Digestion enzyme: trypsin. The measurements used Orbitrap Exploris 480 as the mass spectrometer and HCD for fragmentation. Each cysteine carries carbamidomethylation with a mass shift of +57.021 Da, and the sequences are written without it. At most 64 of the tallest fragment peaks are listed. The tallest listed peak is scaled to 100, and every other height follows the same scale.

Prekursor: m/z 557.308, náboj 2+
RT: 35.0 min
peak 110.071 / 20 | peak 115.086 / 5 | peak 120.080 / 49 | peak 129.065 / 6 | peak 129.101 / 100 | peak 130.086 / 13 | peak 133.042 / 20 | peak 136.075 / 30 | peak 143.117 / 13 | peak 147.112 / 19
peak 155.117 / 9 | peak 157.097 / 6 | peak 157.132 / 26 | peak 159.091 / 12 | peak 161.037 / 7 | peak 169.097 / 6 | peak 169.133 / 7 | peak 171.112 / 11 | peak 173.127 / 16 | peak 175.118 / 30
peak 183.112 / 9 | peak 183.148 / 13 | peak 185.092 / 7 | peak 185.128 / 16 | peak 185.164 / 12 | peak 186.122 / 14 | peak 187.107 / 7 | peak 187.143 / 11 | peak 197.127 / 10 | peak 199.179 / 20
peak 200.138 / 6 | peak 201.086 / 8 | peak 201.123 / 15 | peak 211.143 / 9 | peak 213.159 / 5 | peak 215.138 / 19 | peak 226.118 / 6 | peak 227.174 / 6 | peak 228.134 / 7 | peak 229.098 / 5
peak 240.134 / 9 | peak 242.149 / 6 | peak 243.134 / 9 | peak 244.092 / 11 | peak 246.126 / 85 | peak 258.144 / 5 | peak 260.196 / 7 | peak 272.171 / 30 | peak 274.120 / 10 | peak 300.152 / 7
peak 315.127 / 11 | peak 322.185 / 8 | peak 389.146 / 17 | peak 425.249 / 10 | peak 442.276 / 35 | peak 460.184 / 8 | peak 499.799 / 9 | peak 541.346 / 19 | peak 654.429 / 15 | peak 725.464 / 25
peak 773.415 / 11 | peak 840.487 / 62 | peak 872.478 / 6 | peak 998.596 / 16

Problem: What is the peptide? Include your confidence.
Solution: CIDALVPIGR
Match probability: 99%

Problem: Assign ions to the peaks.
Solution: 133.04 a1 | 175.12 y1 | 246.13 a2 | 274.12 b2 | 300.15 int(IDA) | 389.15 b3 | 425.25 y4-17 | 442.28 y4 | 460.18 b4 | 541.35 y5 | 654.43 y6 | 725.46 y7 | 840.49 y8

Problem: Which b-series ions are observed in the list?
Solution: b2, b3 and b4.

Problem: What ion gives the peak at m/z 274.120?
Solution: At m/z 274.120: b2, corresponding to the first 2 residues (CI), charge 1+.

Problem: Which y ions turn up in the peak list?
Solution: y1, y4, y5, y6, y7 and y8.

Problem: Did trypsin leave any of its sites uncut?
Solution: It has none.